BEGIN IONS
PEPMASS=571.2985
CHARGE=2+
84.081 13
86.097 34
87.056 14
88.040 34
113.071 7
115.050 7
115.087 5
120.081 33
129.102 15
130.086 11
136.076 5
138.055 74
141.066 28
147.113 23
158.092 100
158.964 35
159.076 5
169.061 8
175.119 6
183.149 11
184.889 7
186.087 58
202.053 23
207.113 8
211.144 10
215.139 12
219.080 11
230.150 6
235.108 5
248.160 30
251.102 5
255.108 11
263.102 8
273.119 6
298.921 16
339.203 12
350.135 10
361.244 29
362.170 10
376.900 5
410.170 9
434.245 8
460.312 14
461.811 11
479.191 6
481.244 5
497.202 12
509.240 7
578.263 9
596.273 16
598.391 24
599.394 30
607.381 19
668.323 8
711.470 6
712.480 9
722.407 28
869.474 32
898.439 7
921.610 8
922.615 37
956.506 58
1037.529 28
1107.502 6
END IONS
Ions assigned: 158.092 (a(2)) | 186.087 (b(2)) | 956.506 (y(8)) | 86.097 (immonium L/I) | 88.040 (immonium D) | 120.081 (immonium F) | 869.474 (y(7)) | 248.160 (y(2)) | 361.244 (y(3)) | 141.066 (int(AS-H2O)) | 722.407 (y(6)) | 147.113 (y(1)) | 607.381 (y(5)) | 129.102 (y(1)-H2O) | 460.312 (y(4)) | 87.056 (a(1)) | 84.081 (immonium K-NH3) | 215.139 (int(IT)) | 497.202 (int(SFDF)) | 255.108 (b(3)-H2O) | 130.086 (y(1)-NH3) | 350.135 (int(SFD)) | 362.170 (int(DFV)) | 410.170 (int(FDF)) | 169.061 (b(2)-NH3) | 263.102 (int(FD)) | 207.113 (int(SF-CO)) | 509.240 (int(FDFV)) | 230.150 (y(2)-H2O) | 273.119 (b(3)) | 159.076 (int(AS)) | 235.108 (int(SF))
Best match: NASFDFVITK [99%]
Modified residues: none | Elemental formula: C53H80N12O16 | Theoretical neutral mass: 1140.5815 Da | Error: +0.8 ppm | Cleavages seen: 8 of 9 | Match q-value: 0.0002 | From protein: Uncharacterized protein (NVIE_014240, A0A060HGA7) | Taxon: Nitrososphaera viennensis | Precursor neutral mass: 1140.582 Da

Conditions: Species of origin: Nitrososphaera viennensis EN76. Conditions of this sample: strain: EN76; material: membrane fraction; medium: freshwater medium with ammonium chloride and pyruvate; setting: continuous bioreactor culture; extract: n-dodecyl-beta-D-maltoside solubilised membrane proteins, gel bands. Digestion of the proteins employed trypsin. The instrument was Q Exactive HF. Where isotope peaks gave a fragment's charge, it was converted to its singly charged m/z.